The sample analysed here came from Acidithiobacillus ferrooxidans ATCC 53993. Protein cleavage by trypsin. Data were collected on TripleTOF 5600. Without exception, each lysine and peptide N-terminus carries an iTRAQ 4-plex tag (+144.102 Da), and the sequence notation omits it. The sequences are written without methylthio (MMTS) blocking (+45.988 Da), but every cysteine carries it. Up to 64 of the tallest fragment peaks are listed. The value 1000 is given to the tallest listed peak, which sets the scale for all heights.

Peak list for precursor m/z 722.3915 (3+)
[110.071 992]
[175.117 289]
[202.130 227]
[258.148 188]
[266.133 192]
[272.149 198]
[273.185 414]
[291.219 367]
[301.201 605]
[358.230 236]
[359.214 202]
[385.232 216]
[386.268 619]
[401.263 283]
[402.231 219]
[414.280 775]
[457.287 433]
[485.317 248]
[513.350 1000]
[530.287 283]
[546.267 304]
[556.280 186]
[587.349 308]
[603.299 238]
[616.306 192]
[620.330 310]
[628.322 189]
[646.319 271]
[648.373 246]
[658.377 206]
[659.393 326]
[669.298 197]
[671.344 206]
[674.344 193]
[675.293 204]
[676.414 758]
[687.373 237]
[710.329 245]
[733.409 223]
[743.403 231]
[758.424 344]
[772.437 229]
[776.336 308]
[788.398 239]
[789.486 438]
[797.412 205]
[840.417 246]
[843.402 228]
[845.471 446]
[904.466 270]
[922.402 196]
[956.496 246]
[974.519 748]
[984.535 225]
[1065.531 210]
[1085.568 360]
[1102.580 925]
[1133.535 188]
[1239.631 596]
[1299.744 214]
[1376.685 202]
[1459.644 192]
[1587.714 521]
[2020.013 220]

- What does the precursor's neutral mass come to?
  2164.153 Da, the result of (m/z minus 1.00728) times 3.

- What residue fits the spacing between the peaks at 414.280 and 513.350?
  Peak-to-peak difference 99.070; matches valine (V), residue mass 99.068.

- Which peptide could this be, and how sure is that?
  GVLVYLHHQESVEELLR
Match confidence: 0.99

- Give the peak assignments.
  175.117 y1+, 845.471 y7+, 974.519 y8+, 1102.580 y9+, 1239.631 y10+, 620.330 y10++, 1376.685 y11+, 202.130 b1+, 301.201 b2+, 414.280 b3+, 513.350 b4+, 676.414 b5+, 789.486 b6+, 956.496 y8-H2O+, 1085.568 y9-NH3+, 110.071 Imm-H